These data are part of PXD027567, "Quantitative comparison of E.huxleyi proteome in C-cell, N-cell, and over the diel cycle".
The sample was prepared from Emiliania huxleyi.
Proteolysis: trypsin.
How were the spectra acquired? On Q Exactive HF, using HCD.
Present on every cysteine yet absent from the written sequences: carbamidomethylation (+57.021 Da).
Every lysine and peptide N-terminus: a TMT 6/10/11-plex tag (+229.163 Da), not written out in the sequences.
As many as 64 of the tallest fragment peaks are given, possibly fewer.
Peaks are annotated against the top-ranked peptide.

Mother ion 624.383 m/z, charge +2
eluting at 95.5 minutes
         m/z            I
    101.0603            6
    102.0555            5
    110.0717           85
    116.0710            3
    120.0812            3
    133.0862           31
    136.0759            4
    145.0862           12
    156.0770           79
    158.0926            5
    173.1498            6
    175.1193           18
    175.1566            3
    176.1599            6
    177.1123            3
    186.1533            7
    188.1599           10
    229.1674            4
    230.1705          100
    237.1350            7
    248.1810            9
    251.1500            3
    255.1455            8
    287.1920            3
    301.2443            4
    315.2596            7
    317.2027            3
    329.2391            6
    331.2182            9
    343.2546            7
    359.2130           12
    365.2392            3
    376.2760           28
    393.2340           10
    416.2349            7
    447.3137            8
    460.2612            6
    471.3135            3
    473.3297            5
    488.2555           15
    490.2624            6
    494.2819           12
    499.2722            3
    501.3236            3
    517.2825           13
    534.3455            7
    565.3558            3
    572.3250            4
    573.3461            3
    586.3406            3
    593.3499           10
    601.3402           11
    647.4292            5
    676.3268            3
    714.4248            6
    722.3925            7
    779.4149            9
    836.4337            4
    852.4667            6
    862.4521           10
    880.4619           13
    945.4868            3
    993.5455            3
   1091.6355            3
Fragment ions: 376.2760: y1+ +K; 447.3137: y2+ +A; 534.3455: y3+ +S; 647.4292: y4+ +L; 359.2130: b1+ +E; 488.2555: b2+ +E; 601.3402: b3+ +L; 714.4248: b4+ +L; 331.2182: a1+; 460.2612: a2+; 573.3461: a3+; 102.0555: Imm-E; 230.1705: intact tag
Best match: EELLSAK - confident, 98%
Mods: only the fixed ones | Molecular formula: C50[13C]8H100N10[15N]2O17 | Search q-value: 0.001 | Source protein: Kinetochore protein Spc24 (EMIHUDRAFT_212624, R1CGJ9) | Residues: 85-91 | Taxon: Emiliania huxleyi | Residues the ladder does not order: none